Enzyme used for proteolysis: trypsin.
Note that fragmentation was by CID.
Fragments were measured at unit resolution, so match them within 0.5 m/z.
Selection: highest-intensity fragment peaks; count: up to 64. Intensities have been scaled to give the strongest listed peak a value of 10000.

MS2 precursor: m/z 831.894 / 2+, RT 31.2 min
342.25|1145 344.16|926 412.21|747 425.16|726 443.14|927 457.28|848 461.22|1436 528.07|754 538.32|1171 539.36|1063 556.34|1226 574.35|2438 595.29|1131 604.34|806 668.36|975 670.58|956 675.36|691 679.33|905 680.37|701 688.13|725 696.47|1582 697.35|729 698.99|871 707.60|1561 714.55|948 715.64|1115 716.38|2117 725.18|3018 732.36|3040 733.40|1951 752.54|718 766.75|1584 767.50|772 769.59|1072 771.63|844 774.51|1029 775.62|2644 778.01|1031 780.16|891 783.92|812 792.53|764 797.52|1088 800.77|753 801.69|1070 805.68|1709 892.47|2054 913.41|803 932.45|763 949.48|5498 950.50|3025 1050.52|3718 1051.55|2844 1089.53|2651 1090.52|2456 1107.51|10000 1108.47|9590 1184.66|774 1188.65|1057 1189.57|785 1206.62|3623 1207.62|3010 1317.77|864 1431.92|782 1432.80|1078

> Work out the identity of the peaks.
b5 (457.28), y4 (461.22), b6-H2O (538.32), b6 (556.34), y5 (574.35), y6 (675.36), y14^2 or b8-H2O (696.47), b8 (714.55), y15^2 (725.18), y7 (732.36), y16^2 (775.62), y8 (892.47), b10-H2O (913.41), y9-NH3 (932.45), y9 (949.48), y9 iso1 (950.50), y10 (1050.52), y10 iso1 (1051.55), b12 (1089.53), y11 (1107.51), b13-H2O (1184.66), y12 (1206.62), y12 iso1 (1207.62)

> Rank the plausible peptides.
{"ITGGQVGTGC[+57.0215]GTLNDGR": "99%"}

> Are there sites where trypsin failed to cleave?
No.

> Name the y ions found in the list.
y4, y5, y6, y7, y8, y9, y10, y11, y12, y15 and y16.

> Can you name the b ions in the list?
b5, b6, b8 and b12.

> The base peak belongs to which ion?
The signal at m/z 1107.51 corresponds to y11, namely the last 11 residues (GTGCGTLNDGR), charge 1+.